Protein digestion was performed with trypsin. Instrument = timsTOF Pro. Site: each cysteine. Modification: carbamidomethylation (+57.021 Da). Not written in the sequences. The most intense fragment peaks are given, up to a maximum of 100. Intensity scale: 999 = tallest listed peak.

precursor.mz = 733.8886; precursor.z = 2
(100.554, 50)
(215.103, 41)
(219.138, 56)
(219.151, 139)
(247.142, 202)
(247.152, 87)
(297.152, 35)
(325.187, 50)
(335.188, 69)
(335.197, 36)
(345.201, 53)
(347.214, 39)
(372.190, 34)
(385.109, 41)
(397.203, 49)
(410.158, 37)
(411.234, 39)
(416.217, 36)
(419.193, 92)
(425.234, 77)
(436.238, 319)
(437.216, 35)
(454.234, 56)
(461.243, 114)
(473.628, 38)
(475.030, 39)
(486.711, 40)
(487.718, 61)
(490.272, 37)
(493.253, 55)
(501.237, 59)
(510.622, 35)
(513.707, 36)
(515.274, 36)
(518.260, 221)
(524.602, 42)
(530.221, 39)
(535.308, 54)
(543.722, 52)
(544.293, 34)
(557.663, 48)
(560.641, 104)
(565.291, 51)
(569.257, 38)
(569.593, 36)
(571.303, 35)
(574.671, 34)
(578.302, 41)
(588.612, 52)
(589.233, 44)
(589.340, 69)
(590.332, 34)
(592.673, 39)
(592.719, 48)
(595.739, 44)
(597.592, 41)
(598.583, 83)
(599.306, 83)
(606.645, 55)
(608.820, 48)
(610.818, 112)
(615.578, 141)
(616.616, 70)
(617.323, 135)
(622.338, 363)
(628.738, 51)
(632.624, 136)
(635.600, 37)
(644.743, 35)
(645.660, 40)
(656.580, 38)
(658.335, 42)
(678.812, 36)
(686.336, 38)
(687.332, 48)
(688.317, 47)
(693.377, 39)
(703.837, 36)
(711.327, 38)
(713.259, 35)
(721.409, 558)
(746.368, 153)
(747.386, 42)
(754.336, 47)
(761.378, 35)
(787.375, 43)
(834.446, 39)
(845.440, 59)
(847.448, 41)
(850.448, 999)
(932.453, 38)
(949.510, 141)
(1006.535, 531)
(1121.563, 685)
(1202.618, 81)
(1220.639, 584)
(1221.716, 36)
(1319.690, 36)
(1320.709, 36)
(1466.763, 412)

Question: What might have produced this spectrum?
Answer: FVVDGVEVSVTTSK - 0.99

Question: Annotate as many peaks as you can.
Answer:
215.10	internal VD
219.15	a2
247.14	b2
335.20	y3
436.24	y4
461.24	b4
518.26	b5
535.31	y5
610.82	y12²⁺
617.32	b6
622.34	y6
721.41	y7
746.37	b7
845.44	b8
850.45	y8
949.51	y9
1006.54	y10
1121.56	y11
1202.62	y12-H2O
1220.64	y12
1319.69	y13
1466.76	p

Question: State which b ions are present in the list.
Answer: b2, b4, b5, b6, b7 and b8.

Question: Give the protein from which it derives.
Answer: non-specific serine/threonine protein kinase (SLK, G3X696), residues 803 to 816.